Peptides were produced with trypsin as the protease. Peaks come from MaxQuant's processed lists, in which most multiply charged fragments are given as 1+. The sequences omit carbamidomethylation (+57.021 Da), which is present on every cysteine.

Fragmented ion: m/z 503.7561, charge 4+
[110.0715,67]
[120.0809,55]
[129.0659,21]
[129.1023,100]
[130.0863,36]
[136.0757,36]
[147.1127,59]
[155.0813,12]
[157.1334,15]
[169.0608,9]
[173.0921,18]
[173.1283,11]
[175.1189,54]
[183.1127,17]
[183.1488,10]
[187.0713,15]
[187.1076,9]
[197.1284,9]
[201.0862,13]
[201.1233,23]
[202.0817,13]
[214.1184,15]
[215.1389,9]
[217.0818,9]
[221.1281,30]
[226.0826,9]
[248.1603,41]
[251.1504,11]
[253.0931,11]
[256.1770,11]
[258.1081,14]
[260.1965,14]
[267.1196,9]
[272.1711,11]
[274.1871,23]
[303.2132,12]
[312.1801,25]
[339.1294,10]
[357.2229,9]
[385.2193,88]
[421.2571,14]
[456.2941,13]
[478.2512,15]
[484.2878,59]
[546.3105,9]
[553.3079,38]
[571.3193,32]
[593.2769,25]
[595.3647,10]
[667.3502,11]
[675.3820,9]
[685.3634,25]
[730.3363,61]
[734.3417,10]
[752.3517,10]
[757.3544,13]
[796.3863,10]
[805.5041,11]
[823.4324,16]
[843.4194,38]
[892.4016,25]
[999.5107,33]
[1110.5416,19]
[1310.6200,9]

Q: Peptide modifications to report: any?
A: None to report.

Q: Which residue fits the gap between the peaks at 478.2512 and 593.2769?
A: The interval measures 115.0257 and matches aspartate (D), residue mass 115.0269.

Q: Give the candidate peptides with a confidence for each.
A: RVEVSNQAEGVLHDTETK
Match probability: 0.99

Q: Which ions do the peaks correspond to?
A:
* 147.1127 = y1 +K
* 248.1603 = y2 +T
* 478.2512 = y4 +TE
* 593.2769 = y5 +D
* 730.3363 = y6 +H
* 843.4194 = y7 +L
* 999.5107 = y9 +GV
* 256.1770 = b2 +RV
* 385.2193 = b3 +E
* 484.2878 = b4 +V
* 571.3193 = b5 +S
* 685.3634 = b6 +N
* 129.1023 = y1-H2O
* 130.0863 = y1-NH3
* 1110.5416 = y10-H2O
* 1310.6200 = y12-NH3
* 120.0809 = b2-NH3(2+)
* 553.3079 = b5-H2O
* 667.3502 = b6-H2O
* 357.2229 = a3
* 456.2941 = a4
* 169.0608 = internal EG-H2O
* 173.0921 = internal AE-CO
* 187.0713 = internal EG
* 187.1076 = internal VS
* 201.0862 = internal AE
* 202.0817 = internal SN
* 217.0818 = internal DT
* 251.1504 = internal LH
* 253.0931 = internal HD
* 258.1081 = internal AEG
* 110.0715 = Imm-H

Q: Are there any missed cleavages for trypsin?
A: The count is 1, after R1.

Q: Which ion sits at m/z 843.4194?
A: That's y7 at m/z 843.4194, in other words the last 7 residues (LHDTETK), charge 1+.

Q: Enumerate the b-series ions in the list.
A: b2, b3, b4, b5 and b6.

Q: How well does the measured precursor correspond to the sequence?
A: The error is -0.9 ppm relative to the theoretical m/z of 503.7565.